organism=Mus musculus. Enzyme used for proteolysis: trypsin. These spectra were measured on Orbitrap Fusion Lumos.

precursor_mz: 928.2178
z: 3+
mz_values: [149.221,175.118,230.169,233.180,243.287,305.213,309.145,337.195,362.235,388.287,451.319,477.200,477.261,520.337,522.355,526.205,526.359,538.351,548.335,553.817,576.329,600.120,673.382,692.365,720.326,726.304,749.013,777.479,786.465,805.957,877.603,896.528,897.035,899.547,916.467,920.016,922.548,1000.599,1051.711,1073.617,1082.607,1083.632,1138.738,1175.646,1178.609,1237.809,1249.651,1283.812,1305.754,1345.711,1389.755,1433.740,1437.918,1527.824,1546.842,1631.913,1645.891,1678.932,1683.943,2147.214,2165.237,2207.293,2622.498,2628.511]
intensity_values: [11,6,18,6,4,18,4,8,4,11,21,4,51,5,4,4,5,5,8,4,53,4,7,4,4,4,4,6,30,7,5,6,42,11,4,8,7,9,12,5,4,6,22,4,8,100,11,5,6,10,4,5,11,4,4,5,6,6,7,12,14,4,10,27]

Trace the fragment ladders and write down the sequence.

The precursor m/z of 928.2178 at charge 3+ translates to a neutral mass of 2781.632 Da.

We read the y series from the C-terminus, starting from water plus a proton (19.018):
y1 451.319: +432.301 = K(+304.21)
y2 522.355: +71.036 = A
y4 1051.711: +529.356 = maybe K(+304.21) + P; order not shown
y5 1138.738: +87.027 = S
y6 1237.809: +99.071 = V
y8 1437.918: +200.109 = maybe L/I + S, or T + V; order not shown
y? 2207.293: +769.375 = unidentified residues
Beyond the last y ion, up to the whole peptide (MH+): 575.35 = maybe D + R, after taking off the terminal +304.21; order not shown

b-ion ladder, read starting at the N-terminus, from a single proton (1.007):
b1 362.235: +361.228 = G with the terminal +304.21
b2 477.261: +115.026 = D
b3 576.329: +99.068 = V
b4 673.382: +97.053 = P
b5 786.465: +113.083 = L/I
b6 899.547: +113.082 = L/I
b7 1000.599: +101.052 = T
b? 1345.711: +345.112 = unidentified residues

What the steps support is [TMTpro]-GDVPLLT{345.112}{200.109}VS{529.356}AK[TMTpro]; they leave the rest open. Each L may be isoleucine.

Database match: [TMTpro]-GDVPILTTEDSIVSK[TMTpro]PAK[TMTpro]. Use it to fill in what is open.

345.112 Da is TED, whose residues add up to 345.117.
200.109 Da is SI, whose residues add up to 200.116.
529.356 Da is K[TMTpro]P, whose residues add up to 529.355.
Total: 2781.631 Da calculated, 2781.632 Da from the precursor.

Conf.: 99%
Annotated peaks: intact tag 305.213 | b1 362.235 | y1 451.319 | b2 477.261 | int. SK[TMTpro] 520.337 | y2 522.355 | y4(2+) 526.359 | a3 548.335 | b3 576.329 | b4 673.382 | b5 786.465 | b6 899.547 | b7 1000.599 | y4 1051.711 | b15-H2O(2+) 1073.617 | b8-H2O 1083.632 | y5 1138.738 | y6 1237.809 | b10 1345.711 | y8 1437.918 | b12-H2O 1527.824 | b15-NH3 2147.214 | y15 2207.293